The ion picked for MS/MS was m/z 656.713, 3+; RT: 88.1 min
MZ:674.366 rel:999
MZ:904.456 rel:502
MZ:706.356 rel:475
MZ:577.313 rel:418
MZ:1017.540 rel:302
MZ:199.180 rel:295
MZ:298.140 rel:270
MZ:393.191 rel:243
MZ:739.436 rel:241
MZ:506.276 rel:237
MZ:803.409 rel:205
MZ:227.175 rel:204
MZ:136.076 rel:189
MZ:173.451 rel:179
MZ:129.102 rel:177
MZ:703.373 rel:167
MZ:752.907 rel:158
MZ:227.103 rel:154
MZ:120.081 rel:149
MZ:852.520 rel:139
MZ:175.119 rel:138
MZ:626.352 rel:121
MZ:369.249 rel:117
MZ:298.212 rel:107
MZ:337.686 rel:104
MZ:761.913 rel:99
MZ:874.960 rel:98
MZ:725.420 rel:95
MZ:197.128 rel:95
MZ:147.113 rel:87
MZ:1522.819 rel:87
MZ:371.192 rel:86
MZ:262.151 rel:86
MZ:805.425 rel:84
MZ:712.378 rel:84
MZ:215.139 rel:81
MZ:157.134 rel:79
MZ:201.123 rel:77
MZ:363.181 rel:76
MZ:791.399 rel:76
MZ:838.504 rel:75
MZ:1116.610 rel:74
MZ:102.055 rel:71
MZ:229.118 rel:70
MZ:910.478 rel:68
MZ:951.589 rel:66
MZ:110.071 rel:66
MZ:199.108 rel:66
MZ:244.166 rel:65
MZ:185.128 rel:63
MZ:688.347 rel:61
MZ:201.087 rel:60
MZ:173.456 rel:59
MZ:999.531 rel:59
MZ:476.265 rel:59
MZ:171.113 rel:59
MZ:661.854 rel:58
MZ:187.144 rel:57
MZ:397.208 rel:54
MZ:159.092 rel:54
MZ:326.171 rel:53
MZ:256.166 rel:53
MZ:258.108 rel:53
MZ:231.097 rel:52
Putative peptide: LLAALGAELVLTEPTLGMR
Probability: 0.99
Modified residues: none
Molecular formula: C88H154N22O26S
Share of listed intensity explained: 54%
Bond coverage: 13 of 18
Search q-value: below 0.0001
Neutral mass: 1967.117 Da
Residues whose order the peaks leave open: L5-E8, G17-M18
Marked peaks: 102.055: imm E, 157.134: int LA-CO, 171.113: int LG, 175.119: y1, 185.128: int LA, 199.108: int PT, 199.180: a2, 201.087: int AE, 227.103: int EP, 227.175: b2, 231.097: int TE, 256.166: int LAA, 258.108: int GAE, 298.212: b3, 337.686: y6^2, 363.181: y3, 369.249: b4, 371.192: int LGAE, 476.265: y4, 577.313: y5, 674.366: y6, 739.436: b8, 803.409: y7, 852.520: b9, 904.456: y8, 951.589: b10, 999.531: y9-H2O, 1017.540: y9, 1116.610: y10
Probably mixed in: LTNVFFHINHVTVPEAVEAIMSR, charge 4, m/z 656.85; its peaks: 215.139: b2, 262.151: y2, 393.191: y3, 506.276: y4, 706.356: y6, 805.425: y7, 1522.819: b13

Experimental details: Organisms in this study: Sulfurospirillum multivorans and Sulfurospirillum cavolei NBRC 109482. Experimental condition: material: cells; extract: crude extract, short SDS gel cleanup. Peptides were generated by digestion with trypsin. Mass spectrometer: Orbitrap Fusion. Fragmentation method: HCD.